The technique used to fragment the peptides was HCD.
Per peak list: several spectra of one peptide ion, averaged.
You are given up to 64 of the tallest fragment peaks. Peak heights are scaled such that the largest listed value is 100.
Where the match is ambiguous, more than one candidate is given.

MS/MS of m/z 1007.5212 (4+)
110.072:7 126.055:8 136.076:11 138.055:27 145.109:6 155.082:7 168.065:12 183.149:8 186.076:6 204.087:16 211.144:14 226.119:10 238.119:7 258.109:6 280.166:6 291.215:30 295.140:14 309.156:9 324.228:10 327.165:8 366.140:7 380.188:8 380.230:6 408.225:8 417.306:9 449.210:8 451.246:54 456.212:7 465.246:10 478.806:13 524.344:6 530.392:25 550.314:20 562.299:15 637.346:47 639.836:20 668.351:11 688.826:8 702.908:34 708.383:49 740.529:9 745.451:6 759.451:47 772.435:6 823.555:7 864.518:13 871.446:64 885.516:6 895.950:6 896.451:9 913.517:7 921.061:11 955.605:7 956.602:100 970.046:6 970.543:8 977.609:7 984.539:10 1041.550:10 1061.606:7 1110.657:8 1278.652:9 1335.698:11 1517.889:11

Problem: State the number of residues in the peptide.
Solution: Peptide length = 33 residues.

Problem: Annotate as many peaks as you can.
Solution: [(136.076, "imm. Y"), (145.109, "cleaved tag"), (155.082, "int(PG)"), (183.149, "int(LP-CO)"), (211.144, "int(LP)"), (226.119, "int(PQ)"), (258.109, "int(QE)"), (291.215, "y(1)"), (309.156, "int(PTQ-H2O)"), (324.228, "int(LPL)"), (327.165, "int(PTQ)"), (380.188, "int(PGPQ)"), (417.306, "b(1)"), (451.246, "y(2)"), (456.212, "int(PTQE)"), (478.806, "b(6)++"), (524.344, "int(PLLLS)"), (530.392, "b(2)"), (550.314, "y(3)"), (637.346, "y(4)"), (639.836, "y(11)-H3PO4++"), (668.351, "y(12)-H3PO4++"), (688.826, "y(11)++"), (702.908, "b(11)-H3PO4++"), (708.383, "y(5)"), (740.529, "b(4)"), (759.451, "b(12)-H3PO4++"), (823.555, "b(5)-H2O"), (864.518, "b(14)-H3PO4++"), (871.446, "y(6)"), (895.950, "y(16)-H3PO4++"), (896.451, "y(16)-H3PO4++ M+1"), (913.517, "b(14)++"), (921.061, "b(15)-H3PO4++"), (956.602, "b(6)"), (970.046, "b(15)++"), (970.543, "b(15)++ M+1"), (977.609, "b(16)-H3PO4++"), (984.539, "y(7)"), (1041.550, "y(8)"), (1061.606, "b(17)-NH3++"), (1278.652, "y(11)-H3PO4"), (1335.698, "y(12)-H3PO4"), (1517.889, "b(12)-H3PO4")]

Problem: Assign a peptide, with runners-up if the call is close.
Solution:
1. [+144.1021]-K[+144.1021]LPLTDPGPQS[+79.9663]LPLLLSPTQEGPAS[+79.9663]GLYASVC[+57.0215]K[+144.1021] (confidence 98%)